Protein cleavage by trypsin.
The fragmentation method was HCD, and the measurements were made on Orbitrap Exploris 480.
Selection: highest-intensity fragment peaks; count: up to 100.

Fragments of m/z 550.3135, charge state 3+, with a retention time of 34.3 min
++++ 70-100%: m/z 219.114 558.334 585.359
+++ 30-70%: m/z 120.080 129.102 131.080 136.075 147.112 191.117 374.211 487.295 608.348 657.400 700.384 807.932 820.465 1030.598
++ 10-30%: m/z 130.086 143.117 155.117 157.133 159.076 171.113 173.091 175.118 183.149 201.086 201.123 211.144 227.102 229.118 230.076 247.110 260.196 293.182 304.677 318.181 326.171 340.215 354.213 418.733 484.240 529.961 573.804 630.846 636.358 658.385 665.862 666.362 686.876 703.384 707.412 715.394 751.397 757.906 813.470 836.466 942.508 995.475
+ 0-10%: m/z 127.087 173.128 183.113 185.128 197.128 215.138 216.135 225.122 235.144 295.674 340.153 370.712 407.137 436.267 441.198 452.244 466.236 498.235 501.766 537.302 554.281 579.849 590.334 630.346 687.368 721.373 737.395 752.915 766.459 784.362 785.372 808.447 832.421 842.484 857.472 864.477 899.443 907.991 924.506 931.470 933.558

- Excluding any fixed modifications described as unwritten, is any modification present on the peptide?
  No reportable modification.

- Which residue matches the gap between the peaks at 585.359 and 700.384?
  The residue mass of aspartate (D) is 115.027, which matches the gap of 115.025.

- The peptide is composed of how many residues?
  15 residues.

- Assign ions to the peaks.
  [(147.112, "y1+"), (260.196, "y2+"), (585.359, "y5+"), (293.182, "y5++"), (700.384, "y6+"), (813.470, "y7+"), (942.508, "y8+"), (436.267, "b4+"), (608.348, "b6+"), (304.677, "b6++"), (707.412, "b7+"), (354.213, "b7++"), (836.466, "b8+"), (418.733, "b8++"), (129.102, "y1-H2O+"), (130.086, "y1-NH3+"), (924.506, "y8-H2O+"), (183.113, "b2-NH3+"), (590.334, "b6-H2O+"), (295.674, "b6-H2O++"), (326.171, "LDP internal"), (441.198, "DPEV internal")]

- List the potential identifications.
  KAHVTAVELDPEVLK (99%)

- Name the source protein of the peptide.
  Methyltransferase domain-containing protein (metl-13, Q17539), residues 480 to 494.